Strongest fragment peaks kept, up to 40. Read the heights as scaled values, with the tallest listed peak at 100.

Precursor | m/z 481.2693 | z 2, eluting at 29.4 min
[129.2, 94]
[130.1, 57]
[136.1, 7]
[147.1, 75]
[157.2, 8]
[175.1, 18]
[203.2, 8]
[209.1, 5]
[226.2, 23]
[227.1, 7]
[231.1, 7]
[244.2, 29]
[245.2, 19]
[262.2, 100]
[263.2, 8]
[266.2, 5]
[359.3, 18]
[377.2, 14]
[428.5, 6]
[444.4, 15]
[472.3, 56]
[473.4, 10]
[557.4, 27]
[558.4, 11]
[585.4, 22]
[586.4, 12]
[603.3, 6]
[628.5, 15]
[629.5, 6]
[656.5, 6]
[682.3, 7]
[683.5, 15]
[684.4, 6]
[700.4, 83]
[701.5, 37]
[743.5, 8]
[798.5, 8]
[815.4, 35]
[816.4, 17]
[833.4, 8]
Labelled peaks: 147.1 (y1 +K) | 262.2 (y2 +D) | 377.2 (y3 +D) | 603.3 (y5 +LI) | 359.3 (b3 +RTT) | 585.4 (b5 +LI) | 700.4 (b6 +D) | 815.4 (b7 +D) | 244.2 (y2-H2O) | 682.3 (b6-H2O) | 798.5 (b7-NH3) | 129.2 (a1) | 444.4 (a4) | 557.4 (a5) | 701.5 (b6 isotope) | 816.4 (b7 isotope)
Assignment: RTTLIDDK, 0.99
PTMs: none | Elemental formula: C40H72N12O15 | Precursor error: +0.0 ppm | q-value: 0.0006 | Neutral mass: 960.524 Da

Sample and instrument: The sample was sourced from Flavobacterium sp. 316. Cultures in Minimal A medium (glucose) with 1.4 mM or 50 µM KH2PO4, harvested mid-exponential (~18 h); tryptic peptides, nanoLC reversed phase C18 (PepMap), Orbitrap Fusion, HCD with ion trap MS2, label-free quantification (MaxQuant). The sample: strain: DSM2064 (UW101); treatment: phosphate deplete; dose: 50 µM KH2PO4; medium: Minimal A medium with glucose. Protease used: trypsin. Instrument for these spectra: Orbitrap Fusion ETD. MS2 resolution: low (0.5 m/z tolerance).